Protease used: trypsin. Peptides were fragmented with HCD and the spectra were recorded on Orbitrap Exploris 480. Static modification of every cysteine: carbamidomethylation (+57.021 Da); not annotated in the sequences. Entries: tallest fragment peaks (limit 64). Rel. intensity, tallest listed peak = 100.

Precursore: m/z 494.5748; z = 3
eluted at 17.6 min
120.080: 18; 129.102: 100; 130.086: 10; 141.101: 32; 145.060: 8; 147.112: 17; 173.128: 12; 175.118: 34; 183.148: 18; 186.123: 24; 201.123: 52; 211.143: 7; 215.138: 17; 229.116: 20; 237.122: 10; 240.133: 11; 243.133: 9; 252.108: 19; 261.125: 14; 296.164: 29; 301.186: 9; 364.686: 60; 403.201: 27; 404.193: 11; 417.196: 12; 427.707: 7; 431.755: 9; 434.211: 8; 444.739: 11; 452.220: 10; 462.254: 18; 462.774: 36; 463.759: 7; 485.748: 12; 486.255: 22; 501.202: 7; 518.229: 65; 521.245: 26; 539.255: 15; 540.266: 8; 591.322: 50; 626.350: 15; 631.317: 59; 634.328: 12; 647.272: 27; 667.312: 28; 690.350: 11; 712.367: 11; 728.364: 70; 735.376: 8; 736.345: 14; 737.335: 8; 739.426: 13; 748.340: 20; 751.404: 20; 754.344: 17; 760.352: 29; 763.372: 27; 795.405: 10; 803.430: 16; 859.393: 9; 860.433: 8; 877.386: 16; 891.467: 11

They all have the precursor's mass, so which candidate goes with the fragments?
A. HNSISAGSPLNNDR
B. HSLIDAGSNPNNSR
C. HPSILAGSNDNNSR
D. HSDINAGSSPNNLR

The answer is A.

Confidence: very strong, 99%
Annotated peaks:
- 728.36: y6
- 518.23: y4
- 364.69: y6++
- 631.32: y5
- 175.12: y1
- 667.31: b7
- 521.25: b5-H2O
- 252.11: b2
- 754.34: b8
- 539.26: b5
- 261.13: b5-H2O++
- 417.20: b9-H2O++
- 452.22: b4
- 434.21: b4-H2O
- 501.20: y4-NH3
- 427.71: y8-H2O++